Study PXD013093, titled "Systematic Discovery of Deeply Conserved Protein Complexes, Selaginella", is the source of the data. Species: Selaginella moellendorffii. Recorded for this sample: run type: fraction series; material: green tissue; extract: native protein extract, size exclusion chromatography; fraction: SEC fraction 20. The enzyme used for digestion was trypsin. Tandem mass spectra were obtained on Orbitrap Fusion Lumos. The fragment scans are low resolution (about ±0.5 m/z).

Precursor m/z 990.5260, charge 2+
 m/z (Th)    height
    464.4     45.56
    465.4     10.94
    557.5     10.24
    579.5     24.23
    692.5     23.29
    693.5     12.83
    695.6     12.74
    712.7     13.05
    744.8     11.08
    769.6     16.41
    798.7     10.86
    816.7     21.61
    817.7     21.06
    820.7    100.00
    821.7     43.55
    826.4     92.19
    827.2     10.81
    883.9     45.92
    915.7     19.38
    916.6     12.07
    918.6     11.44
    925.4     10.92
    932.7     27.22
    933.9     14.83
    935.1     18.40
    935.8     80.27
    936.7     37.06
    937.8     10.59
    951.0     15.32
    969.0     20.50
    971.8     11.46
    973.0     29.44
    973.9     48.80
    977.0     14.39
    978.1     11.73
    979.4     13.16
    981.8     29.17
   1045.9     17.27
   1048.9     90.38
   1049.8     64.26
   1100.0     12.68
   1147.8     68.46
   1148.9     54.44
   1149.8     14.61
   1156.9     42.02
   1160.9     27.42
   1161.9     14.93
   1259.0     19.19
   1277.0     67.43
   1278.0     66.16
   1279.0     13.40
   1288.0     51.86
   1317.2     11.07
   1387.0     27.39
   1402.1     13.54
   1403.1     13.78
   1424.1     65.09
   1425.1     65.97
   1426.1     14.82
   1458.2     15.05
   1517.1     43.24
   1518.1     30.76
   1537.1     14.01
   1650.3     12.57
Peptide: LTDNLFEVIDKLDFAAR
Confidence in the match: high, 99%
Modifications: none | Error: +0.5 ppm | Share of listed intensity explained: 73% | Bond coverage: 12 of 16 | Organism: Selaginella moellendorffii | Observed mass: 1979.037 Da | Residues whose order the peaks leave open: L1-T2, F14-R17
Peak assignments:
* 464.4 = y4
* 579.5 = y5
* 692.5 = y6
* 820.7 = y7
* 935.8 = y8
* 1048.9 = y9
* 1147.8 = y10
* 1277.0 = y11
* 1424.1 = y12
* 712.7 = y12²⁺
* 1537.1 = y13
* 826.4 = y14²⁺
* 883.9 = y15²⁺
* 557.5 = b5
* 932.7 = b8
* 1045.9 = b9
* 1160.9 = b10
* 1402.1 = b12
* 1517.1 = b13
* 1259.0 = y11-H2O
* 925.4 = y16-H2O²⁺
* 816.7 = b7-NH3
* 915.7 = b8-NH3
* 981.8 = p-H2O²⁺
* 465.4 = y4+i
* 693.5 = y6+i
* 821.7 = y7+i
* 916.6 = b8-NH3+i
* 936.7 = y8+i
* 1049.8 = y9+i
* 1148.9 = y10+i
* 1161.9 = b10+i
* 1278.0 = y11+i
* 1403.1 = b12+i
* 1425.1 = y12+i
* 1518.1 = b13+i